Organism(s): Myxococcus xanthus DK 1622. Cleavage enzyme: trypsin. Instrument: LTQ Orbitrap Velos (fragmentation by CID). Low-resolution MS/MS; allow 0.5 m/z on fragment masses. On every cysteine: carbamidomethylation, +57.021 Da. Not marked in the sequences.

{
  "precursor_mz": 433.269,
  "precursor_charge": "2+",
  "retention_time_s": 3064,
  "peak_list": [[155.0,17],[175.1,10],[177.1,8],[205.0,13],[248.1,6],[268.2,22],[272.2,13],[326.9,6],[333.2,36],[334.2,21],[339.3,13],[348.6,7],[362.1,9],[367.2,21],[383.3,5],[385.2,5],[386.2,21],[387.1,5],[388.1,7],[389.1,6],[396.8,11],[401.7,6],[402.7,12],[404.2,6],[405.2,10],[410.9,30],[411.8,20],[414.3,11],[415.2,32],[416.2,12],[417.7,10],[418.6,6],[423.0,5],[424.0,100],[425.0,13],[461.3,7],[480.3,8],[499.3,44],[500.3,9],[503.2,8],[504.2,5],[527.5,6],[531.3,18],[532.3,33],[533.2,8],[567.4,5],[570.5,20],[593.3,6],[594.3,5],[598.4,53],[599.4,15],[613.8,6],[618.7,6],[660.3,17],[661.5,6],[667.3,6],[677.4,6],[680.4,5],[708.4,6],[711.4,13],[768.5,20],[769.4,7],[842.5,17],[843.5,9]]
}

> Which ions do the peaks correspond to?
155.0,b2
175.1,y1
268.2,b3
272.2,y2
367.2,b4
386.2,y3
387.1,y3 13C
424.0,parent-H2O++
480.3,b5
499.3,y4
500.3,y4 13C
598.4,y5
599.4,y5 13C
711.4,y6
768.5,y7
769.4,y7 13C

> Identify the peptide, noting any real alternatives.
1) PGIVLNPR (prob. 0.99)

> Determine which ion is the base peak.
The ion parent-H2O++ gives the peak at m/z 424.0; it corresponds to the whole peptide after loss of water.